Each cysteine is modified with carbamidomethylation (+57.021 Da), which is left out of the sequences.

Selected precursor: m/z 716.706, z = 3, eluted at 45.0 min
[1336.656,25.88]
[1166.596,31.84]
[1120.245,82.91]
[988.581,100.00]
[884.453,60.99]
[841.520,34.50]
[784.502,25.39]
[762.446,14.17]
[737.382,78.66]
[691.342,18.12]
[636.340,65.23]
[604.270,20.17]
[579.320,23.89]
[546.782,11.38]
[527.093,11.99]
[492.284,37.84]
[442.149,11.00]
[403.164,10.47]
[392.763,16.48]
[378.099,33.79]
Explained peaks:
784.502	y7
841.520	y8
988.581	y9
378.099	b3
604.270	b5
Best match: DDM(+15.99)LIAQDEIFGPVQSILK, highly likely, 90%
Mods: oxidation on M3
Chemical formula: C95H154N22O32S
Theoretical neutral mass: 2147.0820 Da
Matched intensity: 30%
Bond coverage: 5 of 18

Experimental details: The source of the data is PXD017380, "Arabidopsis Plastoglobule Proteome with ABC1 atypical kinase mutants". Sample: Arabidopsis thaliana. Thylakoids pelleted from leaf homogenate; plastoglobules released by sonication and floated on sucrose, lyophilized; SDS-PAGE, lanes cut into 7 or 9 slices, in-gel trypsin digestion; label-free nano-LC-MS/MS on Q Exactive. Recorded for this sample: strain: Col-0; time: 2.5 weeks growth; medium: soil, 16 hour photoperiod. Cleavage enzyme: trypsin. Instrument of acquisition: Q Exactive.